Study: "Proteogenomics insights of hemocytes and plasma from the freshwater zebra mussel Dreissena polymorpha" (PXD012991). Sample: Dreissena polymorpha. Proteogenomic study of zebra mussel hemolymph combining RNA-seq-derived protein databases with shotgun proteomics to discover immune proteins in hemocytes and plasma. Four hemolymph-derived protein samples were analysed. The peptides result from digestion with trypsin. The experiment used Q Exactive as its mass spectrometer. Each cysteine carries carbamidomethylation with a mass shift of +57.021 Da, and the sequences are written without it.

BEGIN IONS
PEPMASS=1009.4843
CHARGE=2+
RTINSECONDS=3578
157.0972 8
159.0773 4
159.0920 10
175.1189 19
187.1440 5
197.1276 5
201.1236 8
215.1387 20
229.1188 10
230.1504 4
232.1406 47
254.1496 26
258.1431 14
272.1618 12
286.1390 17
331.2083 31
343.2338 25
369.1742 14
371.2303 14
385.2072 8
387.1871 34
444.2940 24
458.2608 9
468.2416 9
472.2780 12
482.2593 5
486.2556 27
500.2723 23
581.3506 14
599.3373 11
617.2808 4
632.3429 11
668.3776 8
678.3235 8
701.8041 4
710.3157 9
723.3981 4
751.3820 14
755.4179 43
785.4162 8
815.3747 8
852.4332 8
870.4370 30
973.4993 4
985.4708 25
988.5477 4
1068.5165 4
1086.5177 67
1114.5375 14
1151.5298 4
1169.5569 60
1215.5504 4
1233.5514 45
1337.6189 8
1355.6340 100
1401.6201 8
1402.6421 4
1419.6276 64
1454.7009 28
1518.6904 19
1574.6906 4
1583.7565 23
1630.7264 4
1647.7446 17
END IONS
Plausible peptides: {"ITGVEVWM[+15.9949]TDDSSHLVGR": 0.99}
Theoretical neutral mass: 2016.9575 Da; Mass error: -1.7 ppm; Share of listed intensity explained: 87%; Cleavages seen: 16 of 17; Protein match: Jacalin-type lectin domain-containing protein (DPMN_032081, A0A9D4M163); Residues: 81-98; Residues whose order the peaks leave open: I1-T2
Explained peaks: 157.0972 int GV | 159.0773 int TG | 159.0920 imm W | 175.1189 y1 | 187.1440 a2 | 197.1276 b2-H2O | 201.1236 int VE-CO | 215.1387 b2 | 229.1188 int VE | 232.1406 y2 | 254.1496 b3-H2O | 258.1431 int TGV | 272.1618 b3 | 286.1390 int GVE | 331.2083 y3 | 343.2338 a4 | 371.2303 b4 | 385.2072 int GVEV | 387.1871 int TGVE | 444.2940 y4 | 472.2780 a5 | 482.2593 b5-H2O | 500.2723 b5 | 581.3506 y5 | 599.3373 b6 | 617.2808 y11^2 | 668.3776 y6 | 678.3235 y12-CH4SO^2 | 701.8041 y12-NH3^2 | 710.3157 y12^2 | 755.4179 y7 | 785.4162 b7 | 815.3747 y14-H2O^2 | 852.4332 y8-H2O | 870.4370 y8 | 985.4708 y9 | 1068.5165 y10-H2O | 1086.5177 y10 | 1169.5569 y11-CH4SO | 1215.5504 y11-H2O | 1233.5514 y11 | 1355.6340 y12-CH4SO | 1401.6201 y12-H2O | 1419.6276 y12 | 1454.7009 y13-CH4SO | 1518.6904 y13 | 1574.6906 b14 | 1630.7264 y14-NH3 | 1647.7446 y14